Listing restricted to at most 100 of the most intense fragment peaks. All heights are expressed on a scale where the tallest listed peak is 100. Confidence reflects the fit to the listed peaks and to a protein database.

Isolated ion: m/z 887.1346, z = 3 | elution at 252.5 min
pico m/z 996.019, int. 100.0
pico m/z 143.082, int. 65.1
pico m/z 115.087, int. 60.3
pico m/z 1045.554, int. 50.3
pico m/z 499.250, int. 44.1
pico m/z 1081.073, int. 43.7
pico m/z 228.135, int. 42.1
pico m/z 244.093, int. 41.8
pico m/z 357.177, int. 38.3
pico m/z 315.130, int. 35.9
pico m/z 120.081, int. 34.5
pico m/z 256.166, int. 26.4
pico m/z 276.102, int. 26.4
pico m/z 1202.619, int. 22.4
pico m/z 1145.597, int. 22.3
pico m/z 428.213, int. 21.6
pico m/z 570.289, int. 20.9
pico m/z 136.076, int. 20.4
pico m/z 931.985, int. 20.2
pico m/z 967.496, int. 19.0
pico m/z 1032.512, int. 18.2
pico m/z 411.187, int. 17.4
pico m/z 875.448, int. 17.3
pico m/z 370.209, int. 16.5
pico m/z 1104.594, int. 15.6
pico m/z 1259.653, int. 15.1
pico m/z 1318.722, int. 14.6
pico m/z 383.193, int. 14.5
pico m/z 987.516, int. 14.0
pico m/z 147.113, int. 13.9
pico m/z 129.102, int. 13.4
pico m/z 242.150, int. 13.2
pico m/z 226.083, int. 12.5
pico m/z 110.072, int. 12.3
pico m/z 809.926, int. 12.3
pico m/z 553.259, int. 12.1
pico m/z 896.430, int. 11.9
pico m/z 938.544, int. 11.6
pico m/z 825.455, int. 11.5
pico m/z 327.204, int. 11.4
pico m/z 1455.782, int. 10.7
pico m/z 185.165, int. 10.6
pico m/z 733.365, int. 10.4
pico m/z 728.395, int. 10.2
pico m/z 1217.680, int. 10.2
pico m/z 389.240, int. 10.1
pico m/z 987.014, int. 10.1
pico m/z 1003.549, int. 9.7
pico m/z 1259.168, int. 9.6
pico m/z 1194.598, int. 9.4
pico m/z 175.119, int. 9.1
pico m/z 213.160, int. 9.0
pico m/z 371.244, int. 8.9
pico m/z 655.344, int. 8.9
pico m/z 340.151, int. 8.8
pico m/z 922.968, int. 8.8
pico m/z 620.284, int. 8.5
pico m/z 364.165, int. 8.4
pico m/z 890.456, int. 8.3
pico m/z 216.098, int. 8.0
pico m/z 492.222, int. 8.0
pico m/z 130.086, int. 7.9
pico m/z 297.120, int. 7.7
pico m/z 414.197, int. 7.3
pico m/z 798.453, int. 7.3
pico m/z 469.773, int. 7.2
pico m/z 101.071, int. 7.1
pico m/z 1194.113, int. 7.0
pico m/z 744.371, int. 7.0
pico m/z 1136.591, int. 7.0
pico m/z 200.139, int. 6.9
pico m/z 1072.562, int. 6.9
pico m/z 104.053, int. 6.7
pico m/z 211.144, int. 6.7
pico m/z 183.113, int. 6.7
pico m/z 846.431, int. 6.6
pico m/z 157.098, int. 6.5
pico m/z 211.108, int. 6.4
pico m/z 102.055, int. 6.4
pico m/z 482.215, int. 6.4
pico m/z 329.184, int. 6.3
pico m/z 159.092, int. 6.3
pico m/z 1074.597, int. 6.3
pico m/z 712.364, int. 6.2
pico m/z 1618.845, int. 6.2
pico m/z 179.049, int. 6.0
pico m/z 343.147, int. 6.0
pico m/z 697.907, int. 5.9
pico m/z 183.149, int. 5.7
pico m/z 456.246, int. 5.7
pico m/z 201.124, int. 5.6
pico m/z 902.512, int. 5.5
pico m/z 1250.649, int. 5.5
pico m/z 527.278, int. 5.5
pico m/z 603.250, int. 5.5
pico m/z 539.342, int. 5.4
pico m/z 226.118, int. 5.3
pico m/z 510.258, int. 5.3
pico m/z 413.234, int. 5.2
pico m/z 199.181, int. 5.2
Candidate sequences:
- (carb)-VLNEAVGALMYHTITLTREDLEK, very strong, 99%
Modifications: carbamylation on the N-terminus
Theoretical neutral mass: 2658.3687 Da
Explained intensity: 68%
Measured neutral mass: 2658.382 Da
What each peak is: immonium E = 102.055 | immonium M = 104.053 | immonium H = 110.072 | a1 = 115.087 | y1-H2O = 129.102 | y1-NH3 = 130.086 | immonium Y = 136.076 | b1 = 143.082 | y1 = 147.113 | int. VG = 157.098 | int. LN-CO = 200.139 | int. NE-CO = 216.098 | int. NE-H2O = 226.083 | int. LN = 228.135 | int. GAL = 242.150 | int. NE = 244.093 | b2 = 256.166 | int. NEA-H2O = 297.120 | int. NEA = 315.130 | int. LNE = 357.177 | b3 = 370.209 | y3 = 389.240 | int. NEAV = 414.197 | int. LNEA = 428.213 | b4 = 499.250 | b5-NH3 = 553.259 | b5 = 570.289 | y12++ = 728.395 | y13++ = 809.926 | y14++ = 875.448 | y7 = 890.456 | y15++ = 931.985 | y17-H2O++ = 987.014 | y17-H2O++ isotope = 987.516 | y17++ = 996.019 | y8 = 1003.549 | y18++ = 1045.554 | y19-NH3++ = 1072.562 | y19++ = 1081.073 | y9 = 1104.594 | y20-H2O++ = 1136.591 | y20++ = 1145.597 | y21++ = 1202.619 | y10 = 1217.680 | y22-NH3++ = 1250.649 | y22++ = 1259.168 | y11 = 1318.722 | y12 = 1455.782 | y13 = 1618.845

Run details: The sample was sourced from Homo sapiens. The sample was digested using trypsin. Fragmentation type: HCD.